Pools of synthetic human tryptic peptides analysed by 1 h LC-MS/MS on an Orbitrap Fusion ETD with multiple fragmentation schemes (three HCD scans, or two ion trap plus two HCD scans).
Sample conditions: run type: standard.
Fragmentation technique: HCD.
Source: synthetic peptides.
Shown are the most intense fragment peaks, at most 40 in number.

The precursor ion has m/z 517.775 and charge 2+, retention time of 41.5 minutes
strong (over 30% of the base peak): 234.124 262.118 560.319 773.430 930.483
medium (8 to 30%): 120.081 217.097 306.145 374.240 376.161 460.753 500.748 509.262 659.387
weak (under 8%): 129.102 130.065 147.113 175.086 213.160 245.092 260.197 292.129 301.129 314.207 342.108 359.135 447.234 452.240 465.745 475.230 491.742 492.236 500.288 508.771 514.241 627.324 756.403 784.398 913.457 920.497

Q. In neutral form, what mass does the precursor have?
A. With 1.00728 as the proton mass, (m/z − 1.00728) × 2 = 1033.535 Da.

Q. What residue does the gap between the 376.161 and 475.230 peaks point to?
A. The match is valine (V): gap 99.069, residue mass 99.068.

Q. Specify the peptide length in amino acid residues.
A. It contains 8 residues.

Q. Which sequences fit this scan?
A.
- NFNVWNIK [0.99]

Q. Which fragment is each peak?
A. {"147.113": "y1", "260.197": "y2", "374.240": "y3", "560.319": "y4", "659.387": "y5", "773.430": "y6", "920.497": "y7", "460.753": "y7++", "262.118": "b2", "376.161": "b3", "475.230": "b4", "129.102": "y1-H2O", "756.403": "y6-NH3", "452.240": "y7-NH3++", "245.092": "b2-NH3", "359.135": "b3-NH3", "234.124": "a2", "447.234": "a4", "508.771": "precursor-H2O++", "509.262": "precursor-NH3++", "301.129": "WN internal", "514.241": "NVWN internal", "120.081": "imm. F"}

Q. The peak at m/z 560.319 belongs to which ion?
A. Peak at m/z 560.319, assigned y4: the last 4 residues (WNIK), charge 1+.

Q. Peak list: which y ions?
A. y1, y2, y3, y4, y5, y6 and y7.

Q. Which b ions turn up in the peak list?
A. b2, b3 and b4.